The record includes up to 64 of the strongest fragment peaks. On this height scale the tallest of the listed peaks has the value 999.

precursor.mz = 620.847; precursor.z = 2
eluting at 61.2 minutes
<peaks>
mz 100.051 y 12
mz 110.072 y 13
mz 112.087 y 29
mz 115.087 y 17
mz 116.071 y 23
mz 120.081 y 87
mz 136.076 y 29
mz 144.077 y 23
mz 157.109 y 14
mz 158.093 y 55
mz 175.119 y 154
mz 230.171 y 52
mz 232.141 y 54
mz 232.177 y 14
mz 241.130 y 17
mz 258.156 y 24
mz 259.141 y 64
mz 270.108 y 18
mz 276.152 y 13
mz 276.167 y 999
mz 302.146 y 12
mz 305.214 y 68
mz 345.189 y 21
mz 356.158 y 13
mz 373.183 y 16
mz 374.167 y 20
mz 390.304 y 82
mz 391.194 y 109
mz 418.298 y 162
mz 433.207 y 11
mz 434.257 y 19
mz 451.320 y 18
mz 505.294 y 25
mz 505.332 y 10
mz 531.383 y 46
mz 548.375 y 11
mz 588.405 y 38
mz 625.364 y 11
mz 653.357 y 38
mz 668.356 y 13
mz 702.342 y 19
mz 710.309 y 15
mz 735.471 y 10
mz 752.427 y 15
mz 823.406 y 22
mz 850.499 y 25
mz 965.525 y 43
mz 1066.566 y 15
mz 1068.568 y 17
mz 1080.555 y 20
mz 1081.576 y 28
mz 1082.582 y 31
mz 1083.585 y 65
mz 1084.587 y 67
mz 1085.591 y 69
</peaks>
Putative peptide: [+304.2071]-IIGFDN[+0.9840]TR
ID confidence: almost certain
Formula: C49[13C]7H90N12[15N]2O17; Monoisotopic mass: 1239.6784 Da; Backbone bonds with an ion: 7 of 7; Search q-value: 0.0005; Stretches of unproven order: none
Interpreted peaks: y1 = 175.12, y2 = 276.17, y3 = 391.19, y6 = 710.31, b1 = 418.30, b2 = 531.38, b3 = 588.41, b4 = 735.47, b5 = 850.50, b6 = 965.53, b7 = 1066.57, y1-H2O = 157.11, y1-NH3 = 158.09, y2-H2O = 258.16, y2-NH3 = 259.14, y3-H2O = 373.18, y3-NH3 = 374.17, a1 = 390.30, internal IGFD = 433.21, imm(R-NH3) = 112.09, imm(F) = 120.08, whole tag = 305.21

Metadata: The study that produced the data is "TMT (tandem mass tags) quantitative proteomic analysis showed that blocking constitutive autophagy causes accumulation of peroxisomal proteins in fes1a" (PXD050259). The sample under study is from Arabidopsis thaliana. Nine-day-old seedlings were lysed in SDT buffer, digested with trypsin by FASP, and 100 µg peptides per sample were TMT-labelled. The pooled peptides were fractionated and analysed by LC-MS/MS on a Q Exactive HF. Sample conditions: material: seedlings; medium: MS solid medium. The sample was digested using trypsin. Spectra from Q Exactive HF, fragmentation method HCD.